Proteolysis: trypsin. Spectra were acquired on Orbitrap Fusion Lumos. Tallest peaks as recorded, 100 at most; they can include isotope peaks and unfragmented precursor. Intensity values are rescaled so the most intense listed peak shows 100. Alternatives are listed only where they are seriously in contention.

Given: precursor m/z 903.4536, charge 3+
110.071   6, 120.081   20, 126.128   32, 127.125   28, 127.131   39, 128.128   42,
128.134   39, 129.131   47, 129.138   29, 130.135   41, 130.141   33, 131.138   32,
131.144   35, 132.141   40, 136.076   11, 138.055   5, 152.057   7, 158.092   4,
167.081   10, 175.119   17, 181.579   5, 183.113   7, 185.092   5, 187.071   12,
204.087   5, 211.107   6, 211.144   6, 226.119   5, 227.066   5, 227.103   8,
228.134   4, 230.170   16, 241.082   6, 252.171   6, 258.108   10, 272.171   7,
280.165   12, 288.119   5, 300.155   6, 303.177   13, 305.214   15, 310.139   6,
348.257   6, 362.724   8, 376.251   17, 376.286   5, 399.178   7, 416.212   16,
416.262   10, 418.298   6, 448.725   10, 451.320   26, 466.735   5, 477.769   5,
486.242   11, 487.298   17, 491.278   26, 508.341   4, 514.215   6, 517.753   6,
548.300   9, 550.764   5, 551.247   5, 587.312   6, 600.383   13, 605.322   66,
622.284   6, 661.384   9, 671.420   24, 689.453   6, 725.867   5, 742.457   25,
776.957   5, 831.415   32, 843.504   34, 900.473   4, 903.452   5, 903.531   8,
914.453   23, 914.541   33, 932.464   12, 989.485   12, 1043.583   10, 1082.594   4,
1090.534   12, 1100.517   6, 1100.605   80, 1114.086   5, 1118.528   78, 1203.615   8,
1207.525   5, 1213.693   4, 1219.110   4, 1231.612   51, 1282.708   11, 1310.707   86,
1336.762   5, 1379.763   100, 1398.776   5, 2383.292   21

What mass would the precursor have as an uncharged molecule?
2707.339 Da, from (m/z − 1.00728) × 3.

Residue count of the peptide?
Length: 25 residues.

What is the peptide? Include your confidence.
[+304.2071]-ADGGPETGELPS[+79.9663]IGEATAALALAGR
Conf.: 0.99
Alternatives: none found

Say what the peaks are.
126.128 reporter ion, 127.125 reporter ion, 127.131 reporter ion, 128.128 reporter ion, 128.134 reporter ion, 129.131 reporter ion, 129.138 reporter ion, 130.135 reporter ion, 130.141 reporter ion, 131.138 reporter ion, 131.144 reporter ion, 132.141 reporter ion, 158.092 y1-17, 175.119 y1, 187.071 internal GE, 211.144 internal LP, 227.103 internal PE, 258.108 internal GEA, 288.119 internal ETG, 300.155 internal GEL, 303.177 y3, 305.214 cleaved tag, 348.257 a1, 376.251 b1, 416.262 y4, 487.298 y5, 491.278 b2, 514.215 internal PETGE, 548.300 b3, 587.312 b4-18, 600.383 y6, 605.322 b4, 671.420 y7, 742.457 y8, 831.415 b6, 843.504 y9, 903.452 p^3, 914.453 b7-18, 914.541 y10, 932.464 b7, 989.485 b8, 1043.583 y11, 1082.594 y12-18, 1090.534 a9, 1100.517 b9-18, 1100.605 y12, 1118.528 b9, 1203.615 a10, 1213.693 y13, 1231.612 b10, 1282.708 y14-98, 1379.763 y15-98

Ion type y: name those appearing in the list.
y1, y3, y4, y5, y6, y7, y8, y9, y10, y11, y12 and y13.